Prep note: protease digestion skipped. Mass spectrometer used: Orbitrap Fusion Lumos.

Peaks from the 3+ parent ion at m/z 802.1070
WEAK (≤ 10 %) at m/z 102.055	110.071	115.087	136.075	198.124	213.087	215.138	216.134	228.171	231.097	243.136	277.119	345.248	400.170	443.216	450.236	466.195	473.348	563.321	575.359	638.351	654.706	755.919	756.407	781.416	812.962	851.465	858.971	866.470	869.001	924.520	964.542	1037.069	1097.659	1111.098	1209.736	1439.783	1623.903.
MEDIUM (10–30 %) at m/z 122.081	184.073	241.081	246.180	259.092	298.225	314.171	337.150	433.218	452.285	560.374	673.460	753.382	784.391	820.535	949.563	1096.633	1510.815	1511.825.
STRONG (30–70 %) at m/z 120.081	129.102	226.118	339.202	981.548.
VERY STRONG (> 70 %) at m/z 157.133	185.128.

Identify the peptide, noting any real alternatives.
ALEEPQLLADDIFEFLSKVKV
Assignment confidence: 99%

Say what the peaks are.
102.055 = E immonium | 120.081 = F immonium | 157.133 = a2 | 185.128 = b2 | 198.124 = internal PQ-CO | 215.138 = internal LE-CO | 216.134 = internal SK | 226.118 = internal PQ | 228.171 = y2-H2O | 231.097 = internal EE-CO | 241.081 = internal EE-H2O | 243.136 = internal LE | 246.180 = y2 | 259.092 = internal EE | 277.119 = internal FE | 314.171 = b3 | 339.202 = internal PQL | 345.248 = y3 | 443.216 = b4 | 452.285 = internal PQLL | 473.348 = y4 | 560.374 = y5 | 638.351 = internal PQLLAD | 673.460 = y6 | 755.919 = y13++ | 781.416 = b7 | 820.535 = y7 | 869.001 = y15++ | 924.520 = y16-NH3++ | 949.563 = y8 | 981.548 = y17++ | 1037.069 = y18-H2O++ | 1096.633 = y9 | 1209.736 = y10 | 1439.783 = y12 | 1510.815 = y13 | 1511.825 = y13 iso1 | 1623.903 = y14

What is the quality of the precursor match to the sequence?
From the calculated m/z, 802.1052, an error of +2.3 ppm follows.

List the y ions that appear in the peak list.
y2, y3, y4, y5, y6, y7, y8, y9, y10, y12, y13, y14, y15 and y17.

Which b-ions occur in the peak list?
b2, b3, b4 and b7.